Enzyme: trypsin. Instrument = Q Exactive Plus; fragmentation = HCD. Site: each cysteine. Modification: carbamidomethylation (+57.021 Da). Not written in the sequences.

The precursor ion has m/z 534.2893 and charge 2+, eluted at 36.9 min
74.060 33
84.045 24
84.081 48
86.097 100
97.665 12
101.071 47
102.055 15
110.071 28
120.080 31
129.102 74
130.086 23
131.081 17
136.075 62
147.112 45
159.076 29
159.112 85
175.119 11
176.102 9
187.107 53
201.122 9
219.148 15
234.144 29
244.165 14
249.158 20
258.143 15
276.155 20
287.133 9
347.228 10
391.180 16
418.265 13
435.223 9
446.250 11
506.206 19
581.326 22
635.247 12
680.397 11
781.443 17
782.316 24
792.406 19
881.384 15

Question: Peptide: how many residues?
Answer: 10 residues in total.

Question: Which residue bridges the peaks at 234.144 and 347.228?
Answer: The gap comes to 113.084. The residue that fits is leucine or isoleucine (L/I), residue mass 113.084.

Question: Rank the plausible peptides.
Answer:
- TGQTVYAISK | secure, 99%

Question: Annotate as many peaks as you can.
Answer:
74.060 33 a1
84.045 24 immonium Q-NH3
84.081 48 immonium K-NH3
86.097 100 immonium L/I
97.665 12 unknown
101.071 47 immonium Q
102.055 15 unknown
110.071 28 unknown
120.080 31 unknown
129.102 74 y1-H2O
130.086 23 y1-NH3
131.081 17 a2
136.075 62 immonium Y
147.112 45 y1
159.076 29 b2
159.112 85 unknown
175.119 11 unknown
176.102 9 unknown
187.107 53 unknown
201.122 9 TV internal
219.148 15 unknown
234.144 29 y2
244.165 14 unknown
249.158 20 unknown
258.143 15 unknown
276.155 20 unknown
287.133 9 b3
347.228 10 y3
391.180 16 unknown
418.265 13 y4
435.223 9 TVYA internal
446.250 11 y8-H2O++
506.206 19 unknown
581.326 22 y5
635.247 12 unknown
680.397 11 y6
781.443 17 y7
782.316 24 unknown
792.406 19 unknown
881.384 15 unknown